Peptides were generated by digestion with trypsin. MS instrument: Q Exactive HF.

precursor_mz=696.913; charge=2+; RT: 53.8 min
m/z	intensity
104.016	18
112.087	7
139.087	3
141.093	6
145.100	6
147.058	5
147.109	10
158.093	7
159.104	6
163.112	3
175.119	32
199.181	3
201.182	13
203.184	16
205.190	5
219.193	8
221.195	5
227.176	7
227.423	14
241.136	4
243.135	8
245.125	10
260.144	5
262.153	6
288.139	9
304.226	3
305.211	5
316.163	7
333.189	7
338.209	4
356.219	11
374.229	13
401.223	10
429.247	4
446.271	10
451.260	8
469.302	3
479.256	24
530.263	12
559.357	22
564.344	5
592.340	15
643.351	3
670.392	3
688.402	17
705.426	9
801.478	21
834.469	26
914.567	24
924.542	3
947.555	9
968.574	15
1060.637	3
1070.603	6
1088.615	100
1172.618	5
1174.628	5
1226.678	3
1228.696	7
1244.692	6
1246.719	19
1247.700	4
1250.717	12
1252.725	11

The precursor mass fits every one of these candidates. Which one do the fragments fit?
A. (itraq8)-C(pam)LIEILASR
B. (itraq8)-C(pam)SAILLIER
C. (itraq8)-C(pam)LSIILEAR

A
Number of matched b and y ions: 14 for A, 3 for B and 5 for C.

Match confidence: 90%
Fragment ions:
* 175.119 = y1
* 262.153 = y2
* 333.189 = y3
* 446.271 = y4
* 559.357 = y5
* 688.402 = y6
* 801.478 = y7
* 914.567 = y8
* 479.256 = b1
* 592.340 = b2
* 705.426 = b3
* 834.469 = b4
* 947.555 = b5
* 1060.637 = b6
* 158.093 = y1-NH3
* 245.125 = y2-NH3
* 316.163 = y3-NH3
* 429.247 = y4-NH3
* 670.392 = y6-H2O
* 451.260 = a1
* 564.344 = a2
* 338.209 = internal LIE-H2O
* 356.219 = internal LIE
* 469.302 = internal LIEI
* 112.087 = immonium R-NH3
* 305.211 = cleaved tag